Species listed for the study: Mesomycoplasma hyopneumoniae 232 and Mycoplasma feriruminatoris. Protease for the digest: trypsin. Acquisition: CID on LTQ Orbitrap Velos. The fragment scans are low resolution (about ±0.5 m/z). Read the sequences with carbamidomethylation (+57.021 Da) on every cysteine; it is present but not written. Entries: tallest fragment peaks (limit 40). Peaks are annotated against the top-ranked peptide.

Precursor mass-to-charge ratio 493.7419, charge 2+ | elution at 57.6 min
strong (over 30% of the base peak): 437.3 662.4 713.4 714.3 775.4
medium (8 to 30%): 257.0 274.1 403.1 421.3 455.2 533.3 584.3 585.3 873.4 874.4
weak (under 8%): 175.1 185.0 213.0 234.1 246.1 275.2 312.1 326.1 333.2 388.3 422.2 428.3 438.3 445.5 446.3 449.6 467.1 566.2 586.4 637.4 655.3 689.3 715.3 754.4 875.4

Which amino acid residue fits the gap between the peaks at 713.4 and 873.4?
Taking the difference yields 160.0, in agreement with cysteine (C) with carbamidomethylation, residue mass 160.0.

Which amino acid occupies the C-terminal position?
Arginine, written R.

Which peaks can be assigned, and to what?
175.1 y1; 246.1 a2; 257.0 y2-NH3 or b2-NH3; 274.1 b2; 403.1 b3; 421.3 y3; 422.2 y3 13C; 437.3 y6++; 566.2 b4; 584.3 y4; 585.3 y4 13C; 713.4 y5; 714.3 y5 13C; 873.4 y6; 874.4 y6 13C

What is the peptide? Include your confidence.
{"ICEYFVR": "99%"}